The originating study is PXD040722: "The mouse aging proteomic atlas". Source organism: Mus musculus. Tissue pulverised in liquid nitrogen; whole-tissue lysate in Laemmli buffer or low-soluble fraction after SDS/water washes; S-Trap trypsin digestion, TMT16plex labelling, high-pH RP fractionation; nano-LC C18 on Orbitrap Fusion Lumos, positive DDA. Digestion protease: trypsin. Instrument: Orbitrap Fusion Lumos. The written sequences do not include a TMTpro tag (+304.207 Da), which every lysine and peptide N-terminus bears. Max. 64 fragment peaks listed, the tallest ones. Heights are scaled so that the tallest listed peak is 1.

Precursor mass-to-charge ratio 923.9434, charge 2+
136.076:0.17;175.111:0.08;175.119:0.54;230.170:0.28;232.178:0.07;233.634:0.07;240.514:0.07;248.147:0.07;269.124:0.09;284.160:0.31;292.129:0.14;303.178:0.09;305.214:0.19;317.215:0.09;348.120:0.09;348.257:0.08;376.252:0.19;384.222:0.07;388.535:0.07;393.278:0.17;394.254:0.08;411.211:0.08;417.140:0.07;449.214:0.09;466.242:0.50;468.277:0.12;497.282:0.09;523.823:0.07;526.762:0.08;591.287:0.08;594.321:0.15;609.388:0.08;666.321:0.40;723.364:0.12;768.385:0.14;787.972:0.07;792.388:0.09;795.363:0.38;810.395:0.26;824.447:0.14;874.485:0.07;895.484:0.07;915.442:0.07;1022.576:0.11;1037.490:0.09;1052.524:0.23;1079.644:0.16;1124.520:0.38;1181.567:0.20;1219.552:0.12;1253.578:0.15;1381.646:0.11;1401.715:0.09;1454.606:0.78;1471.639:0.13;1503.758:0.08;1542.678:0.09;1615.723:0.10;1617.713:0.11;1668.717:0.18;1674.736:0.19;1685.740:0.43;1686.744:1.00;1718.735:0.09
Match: AW[Dioxidation]ESLEEAEYQR
ID confidence: 0.90
PTMs: dioxidation on W2; Molecular formula: C74[13C]7H120N18[15N]2O29; Error: +0.9 ppm; Cleavages seen: 9 of 11; Protein's organism: Mus musculus; Neutral mass: 1845.872 Da
Fragment matches: y1 at 175.119 | y2 at 303.178 | y3 at 466.242 | y5 at 666.321 | y6 at 795.363 | y8 at 1037.490 | y9 at 1124.520 | y11 at 1471.639 | b1 at 376.252 | b2 at 594.321 | b3 at 723.364 | b4 at 810.395 | b6 at 1052.524 | b7 at 1181.567 | b9 at 1381.646 | y3-NH3 at 449.214 | y11-NH3 at 1454.606 | b4-H2O at 792.388 | a1 at 348.257 | YQ internal at 292.129 | W[Dioxidation]E internal at 348.120 | Y immonium at 136.076 | cleaved tag at 305.214